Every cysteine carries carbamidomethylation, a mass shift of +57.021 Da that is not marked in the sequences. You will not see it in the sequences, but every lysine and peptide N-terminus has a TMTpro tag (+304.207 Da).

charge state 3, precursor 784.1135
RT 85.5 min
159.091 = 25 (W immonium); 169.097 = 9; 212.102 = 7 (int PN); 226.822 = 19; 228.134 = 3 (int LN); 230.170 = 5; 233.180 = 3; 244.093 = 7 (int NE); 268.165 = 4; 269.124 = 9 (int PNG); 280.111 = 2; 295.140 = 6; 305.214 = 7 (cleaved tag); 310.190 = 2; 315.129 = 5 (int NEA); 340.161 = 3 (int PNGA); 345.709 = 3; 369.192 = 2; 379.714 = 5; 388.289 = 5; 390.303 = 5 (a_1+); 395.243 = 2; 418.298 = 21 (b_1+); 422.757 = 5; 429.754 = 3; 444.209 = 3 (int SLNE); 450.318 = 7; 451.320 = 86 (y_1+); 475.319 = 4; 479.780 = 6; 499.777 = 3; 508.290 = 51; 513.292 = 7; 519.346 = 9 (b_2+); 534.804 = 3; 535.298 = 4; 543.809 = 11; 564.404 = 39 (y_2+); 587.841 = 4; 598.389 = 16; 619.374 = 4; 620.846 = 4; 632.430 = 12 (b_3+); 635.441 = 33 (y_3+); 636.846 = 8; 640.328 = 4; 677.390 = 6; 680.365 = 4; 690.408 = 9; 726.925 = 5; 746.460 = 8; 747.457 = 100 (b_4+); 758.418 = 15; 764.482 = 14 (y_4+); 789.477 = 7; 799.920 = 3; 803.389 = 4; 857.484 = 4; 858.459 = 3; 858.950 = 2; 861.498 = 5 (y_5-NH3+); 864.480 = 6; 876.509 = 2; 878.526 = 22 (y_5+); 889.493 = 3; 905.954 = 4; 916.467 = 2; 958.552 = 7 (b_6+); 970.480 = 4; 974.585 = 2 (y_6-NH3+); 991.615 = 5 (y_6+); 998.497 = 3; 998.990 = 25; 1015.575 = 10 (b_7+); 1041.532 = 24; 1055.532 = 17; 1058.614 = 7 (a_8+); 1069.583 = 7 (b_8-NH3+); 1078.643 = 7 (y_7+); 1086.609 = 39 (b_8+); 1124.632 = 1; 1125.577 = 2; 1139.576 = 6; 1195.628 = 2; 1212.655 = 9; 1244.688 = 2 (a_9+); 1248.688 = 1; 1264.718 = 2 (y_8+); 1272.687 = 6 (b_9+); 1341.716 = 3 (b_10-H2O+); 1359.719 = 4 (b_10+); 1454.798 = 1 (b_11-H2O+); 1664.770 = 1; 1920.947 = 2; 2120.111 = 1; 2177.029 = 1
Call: ITLDPNGAWSLNEAIK (confidence 99%)
Mods: only the fixed ones
Elemental formula: C94[13C]14H174N22[15N]4O31
Explained intensity: 56%
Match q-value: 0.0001
Residues the ladder does not order: P5-N6

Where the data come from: Protease used: trypsin. Data acquired on Orbitrap Fusion Lumos.